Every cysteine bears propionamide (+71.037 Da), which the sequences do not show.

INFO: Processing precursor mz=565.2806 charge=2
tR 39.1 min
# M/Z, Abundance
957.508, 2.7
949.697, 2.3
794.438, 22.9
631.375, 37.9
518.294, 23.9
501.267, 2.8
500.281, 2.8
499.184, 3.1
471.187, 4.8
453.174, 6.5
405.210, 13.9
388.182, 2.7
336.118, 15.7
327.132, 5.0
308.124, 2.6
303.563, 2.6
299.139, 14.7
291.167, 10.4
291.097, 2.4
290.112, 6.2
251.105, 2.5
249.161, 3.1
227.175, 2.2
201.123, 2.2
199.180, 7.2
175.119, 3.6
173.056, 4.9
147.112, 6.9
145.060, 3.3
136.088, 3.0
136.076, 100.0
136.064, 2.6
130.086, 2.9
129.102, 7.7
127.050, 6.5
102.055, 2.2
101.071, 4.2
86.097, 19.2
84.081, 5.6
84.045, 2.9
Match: GDYYIINGSK
Posterior probability: 0.99
Chemical formula: C51H76N12O17; Calculated mass: 1128.5451 Da; Share of listed intensity explained: 86%; Species: Bos taurus; Neutral mass: 1128.547 Da; Order not shown by the fragments: G1-D2, G8-S9
Matched peaks: 84.081 imm K-NH3, 86.097 imm L/I, 129.102 y1-H2O, 130.086 y1-NH3, 136.076 imm Y, 145.060 a2, 147.112 y1, 173.056 b2, 199.180 int II-CO, 227.175 int II, 291.167 y3, 299.139 int YY-CO, 308.124 a3, 327.132 int YY, 336.118 b3, 388.182 y4-NH3, 405.210 y4, 471.187 a4, 499.184 b4, 500.281 y5-H2O, 501.267 y5-NH3, 518.294 y5, 631.375 y6, 794.438 y7, 957.508 y8

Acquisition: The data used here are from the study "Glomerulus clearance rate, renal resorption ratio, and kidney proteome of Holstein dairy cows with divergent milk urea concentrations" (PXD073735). The sample originates from Bos taurus. Sample conditions: strain: German Holstein; material: kidney cortex and medulla; medium: total mixed ration, 15% crude protein. The peptides result from digestion with trypsin. Spectra were acquired on Q Exactive HF.